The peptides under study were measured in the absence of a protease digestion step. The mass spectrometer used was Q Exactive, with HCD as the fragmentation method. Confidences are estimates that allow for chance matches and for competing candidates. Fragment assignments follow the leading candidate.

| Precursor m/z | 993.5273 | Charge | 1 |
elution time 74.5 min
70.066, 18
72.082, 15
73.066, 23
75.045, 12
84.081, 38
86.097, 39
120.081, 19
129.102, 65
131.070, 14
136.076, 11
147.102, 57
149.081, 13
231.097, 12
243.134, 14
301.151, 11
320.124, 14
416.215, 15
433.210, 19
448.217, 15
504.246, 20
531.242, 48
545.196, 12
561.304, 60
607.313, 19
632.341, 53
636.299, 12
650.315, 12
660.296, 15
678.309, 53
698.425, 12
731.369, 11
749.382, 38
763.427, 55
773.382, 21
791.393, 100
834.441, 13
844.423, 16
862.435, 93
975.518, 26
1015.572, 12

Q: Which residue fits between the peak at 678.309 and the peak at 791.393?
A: The interval measures 113.084 and matches leucine or isoleucine (L/I), residue mass 113.084.

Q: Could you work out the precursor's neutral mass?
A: Applying (m/z − 1.00728) × 1 yields 992.520 Da.

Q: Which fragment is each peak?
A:
| m/z | ion |
|---|---|
| 763.427 | y7 |
| 231.097 | b2 |
| 416.215 | b4 |
| 531.242 | b5 |
| 678.309 | b6 |
| 791.393 | b7 |
| 862.435 | b8 |
| 660.296 | b6-H2O |
| 773.382 | b7-H2O |
| 844.423 | b8-H2O |
| 650.315 | a6 |
| 834.441 | a8 |
| 975.518 | p-H2O |
| 301.151 | internal KGD |
| 320.124 | internal GDF |
| 433.210 | internal GDFL |
| 448.217 | internal KGDF |
| 84.081 | Imm-K-NH3 |
| 86.097 | Imm-L/I |
| 120.081 | Imm-F |

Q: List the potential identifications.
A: TEKGDFLAL
Match probability: 99%
Lower-ranked matches: none

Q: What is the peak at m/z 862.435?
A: The signal at m/z 862.435 corresponds to b8, namely the first 8 residues (TEKGDFLA), charge 1+.

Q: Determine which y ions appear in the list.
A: y7.